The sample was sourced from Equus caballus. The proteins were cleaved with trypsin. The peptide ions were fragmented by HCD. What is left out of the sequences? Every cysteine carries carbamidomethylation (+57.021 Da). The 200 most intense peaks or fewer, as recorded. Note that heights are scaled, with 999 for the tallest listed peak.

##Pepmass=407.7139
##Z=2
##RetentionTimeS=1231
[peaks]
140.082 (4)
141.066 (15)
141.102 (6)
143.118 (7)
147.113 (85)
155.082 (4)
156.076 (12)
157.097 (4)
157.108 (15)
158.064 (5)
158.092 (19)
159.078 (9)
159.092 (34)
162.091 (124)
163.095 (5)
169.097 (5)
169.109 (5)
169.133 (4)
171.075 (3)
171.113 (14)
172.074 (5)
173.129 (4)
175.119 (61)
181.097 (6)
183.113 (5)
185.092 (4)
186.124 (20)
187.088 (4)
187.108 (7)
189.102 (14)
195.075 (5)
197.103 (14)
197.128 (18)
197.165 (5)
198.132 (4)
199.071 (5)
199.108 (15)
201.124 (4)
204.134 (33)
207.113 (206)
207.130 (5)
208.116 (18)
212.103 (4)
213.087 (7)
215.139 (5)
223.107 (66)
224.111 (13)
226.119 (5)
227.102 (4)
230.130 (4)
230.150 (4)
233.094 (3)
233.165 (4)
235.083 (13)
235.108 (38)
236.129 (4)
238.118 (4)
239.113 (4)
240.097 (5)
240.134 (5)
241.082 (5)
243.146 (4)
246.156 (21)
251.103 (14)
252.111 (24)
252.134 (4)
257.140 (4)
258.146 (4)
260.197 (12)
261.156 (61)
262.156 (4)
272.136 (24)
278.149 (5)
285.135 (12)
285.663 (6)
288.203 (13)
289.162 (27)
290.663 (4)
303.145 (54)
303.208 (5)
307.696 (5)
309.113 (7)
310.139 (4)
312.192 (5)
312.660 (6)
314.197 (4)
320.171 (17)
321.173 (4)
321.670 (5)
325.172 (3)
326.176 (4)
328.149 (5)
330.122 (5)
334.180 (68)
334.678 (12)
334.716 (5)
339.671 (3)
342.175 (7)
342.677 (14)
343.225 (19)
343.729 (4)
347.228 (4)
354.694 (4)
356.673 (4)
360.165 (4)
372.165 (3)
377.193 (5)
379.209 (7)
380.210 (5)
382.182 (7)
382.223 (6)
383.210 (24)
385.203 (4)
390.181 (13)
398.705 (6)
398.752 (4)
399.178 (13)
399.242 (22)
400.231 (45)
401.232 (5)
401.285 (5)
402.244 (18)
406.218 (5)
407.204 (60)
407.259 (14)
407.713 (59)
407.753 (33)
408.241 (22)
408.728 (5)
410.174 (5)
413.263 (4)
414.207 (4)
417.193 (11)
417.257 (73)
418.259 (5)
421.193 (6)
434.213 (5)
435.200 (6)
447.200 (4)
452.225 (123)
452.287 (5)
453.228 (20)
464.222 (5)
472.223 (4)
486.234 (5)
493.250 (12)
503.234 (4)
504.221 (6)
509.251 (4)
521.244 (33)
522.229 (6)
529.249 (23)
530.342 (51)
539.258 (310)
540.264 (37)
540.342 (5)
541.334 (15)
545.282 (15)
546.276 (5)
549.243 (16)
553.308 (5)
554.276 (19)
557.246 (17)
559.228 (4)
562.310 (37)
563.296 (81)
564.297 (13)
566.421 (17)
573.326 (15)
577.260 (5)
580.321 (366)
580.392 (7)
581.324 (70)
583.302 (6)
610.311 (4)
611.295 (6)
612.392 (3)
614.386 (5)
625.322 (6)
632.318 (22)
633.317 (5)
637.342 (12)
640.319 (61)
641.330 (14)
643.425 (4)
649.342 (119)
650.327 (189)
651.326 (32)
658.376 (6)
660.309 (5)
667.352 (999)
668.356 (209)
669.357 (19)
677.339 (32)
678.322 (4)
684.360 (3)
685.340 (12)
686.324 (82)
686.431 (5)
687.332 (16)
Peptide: FSYRGGK
Confidence: very strong, 99%
Share of listed intensity explained: 58%; Cleavages seen: 6 of 6; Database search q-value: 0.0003; Protein match: Phospholipase A2 (PLA2G2A, A0A9L0RFD9); Precursor neutral mass: 813.413 Da
Fragment assignments: 147.113 y1, 186.124 y2-H2O, 187.108 y2-NH3, 204.134 y2, 207.113 a2, 208.116 a2 isotope, 223.107 internal SY-CO, 224.111 internal SY-CO isotope, 233.094 internal SY-H2O, 235.108 b2, 243.146 y3-H2O, 251.103 internal SY, 261.156 y3, 290.663 y5 2+, 320.171 internal YR, 321.173 internal YR isotope, 325.172 y6-H2O 2+, 334.180 y6 2+, 334.678 y6 2+ isotope, 377.193 internal YRG, 398.705 p-H2O 2+, 400.231 y4-NH3, 401.232 y4-NH3 isotope, 407.204 internal SYR, 407.713 p 2+, 417.257 y4, 418.259 y4 isotope, 434.213 internal YRGG, 464.222 internal SYRG, 554.276 b4, 563.296 y5-NH3, 564.297 y5-NH3 isotope, 580.321 y5, 581.324 y5 isotope, 583.302 a5, 611.295 b5, 649.342 y6-H2O, 650.327 y6-NH3, 651.326 y6-NH3 isotope, 667.352 y6, 668.356 y6 isotope, 669.357 y6 2nd isotope